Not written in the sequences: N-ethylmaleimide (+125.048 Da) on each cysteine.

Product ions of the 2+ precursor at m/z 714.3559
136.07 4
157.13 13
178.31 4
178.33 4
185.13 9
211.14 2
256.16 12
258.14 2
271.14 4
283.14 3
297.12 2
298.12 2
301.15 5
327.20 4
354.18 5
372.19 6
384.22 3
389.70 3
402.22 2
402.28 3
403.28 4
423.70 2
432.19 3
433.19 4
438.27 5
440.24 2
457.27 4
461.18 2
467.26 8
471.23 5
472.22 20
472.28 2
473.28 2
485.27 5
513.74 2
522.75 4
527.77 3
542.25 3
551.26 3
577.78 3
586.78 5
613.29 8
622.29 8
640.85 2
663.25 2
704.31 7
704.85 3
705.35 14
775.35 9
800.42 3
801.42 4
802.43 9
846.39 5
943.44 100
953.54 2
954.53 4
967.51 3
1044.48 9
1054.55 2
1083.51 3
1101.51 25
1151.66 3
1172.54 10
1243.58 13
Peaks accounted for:
704.31 y(6)
775.35 y(7)
846.39 y(8)
943.44 y(9)
472.22 y(9)++
1044.48 y(10)
522.75 y(10)++
1101.51 y(11)
551.26 y(11)++
1172.54 y(12)
586.78 y(12)++
1243.58 y(13)
622.29 y(13)++
185.13 b(2)
256.16 b(3)
327.20 b(4)
384.22 b(5)
485.27 b(6)
513.74 y(10)-H2O++
1083.51 y(11)-H2O
542.25 y(11)-H2O++
613.29 y(13)-H2O++
467.26 b(6)-H2O
157.13 a(2)
457.27 a(6)
705.35 precursor-H2O++
301.15 internal-AAGT
Possible sequences:
  AIAAGTPAASSSHMR [almost certain]
Elemental formula: C58H98N20O20S | Error: -1.0 ppm | Intensity explained: 72% | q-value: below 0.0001 | Neutral mass: 1426.697 Da | Order not shown by the fragments: A1-I2, S10-R15

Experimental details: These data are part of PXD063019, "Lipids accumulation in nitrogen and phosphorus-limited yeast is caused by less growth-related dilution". The study's record names Yarrowia lipolytica and Rhodotorula toruloides. Sample details: strain: IFO0880; material: cells; method: label-free data-dependent acquisition, Orbitrap Fusion Lumos. Protease: trypsin. Fragmentation mode: HCD.